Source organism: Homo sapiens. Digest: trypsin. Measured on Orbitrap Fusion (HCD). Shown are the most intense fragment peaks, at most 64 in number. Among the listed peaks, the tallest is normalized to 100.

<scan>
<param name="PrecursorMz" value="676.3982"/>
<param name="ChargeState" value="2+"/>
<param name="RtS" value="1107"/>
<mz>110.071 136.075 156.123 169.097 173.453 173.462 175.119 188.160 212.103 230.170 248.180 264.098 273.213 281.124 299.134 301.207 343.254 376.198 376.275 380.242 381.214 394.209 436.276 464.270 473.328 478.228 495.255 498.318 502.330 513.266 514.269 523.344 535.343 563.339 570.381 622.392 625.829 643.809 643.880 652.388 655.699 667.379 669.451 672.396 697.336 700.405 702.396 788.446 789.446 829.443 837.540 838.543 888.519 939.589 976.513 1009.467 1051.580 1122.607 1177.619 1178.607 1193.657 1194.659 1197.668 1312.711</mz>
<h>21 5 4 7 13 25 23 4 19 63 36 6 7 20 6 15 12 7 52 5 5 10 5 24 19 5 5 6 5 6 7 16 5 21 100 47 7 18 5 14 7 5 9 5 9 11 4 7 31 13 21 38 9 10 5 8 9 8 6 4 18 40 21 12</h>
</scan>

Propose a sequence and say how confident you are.
(+229.16)-AYVHEFK(+229.16)
Confidence: high

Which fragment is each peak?
110.07 -> imm. H, 136.08 -> imm. Y, 230.17 -> cleaved tag, 273.21 -> a1, 301.21 -> b1, 376.28 -> y1, 436.28 -> a2, 464.27 -> b2, 523.34 -> y2, 535.34 -> a3, 563.34 -> b3, 652.39 -> y3, 700.41 -> b4, 789.45 -> y4, 829.44 -> b5, 888.52 -> y5, 976.51 -> b6, 1051.58 -> y6

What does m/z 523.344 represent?
That peak, m/z 523.344, is y2: the last 2 residues (FK), charge 1+.

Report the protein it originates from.
Aminopeptidase B (RNPEP, Q9H4A4), residues 440 to 446.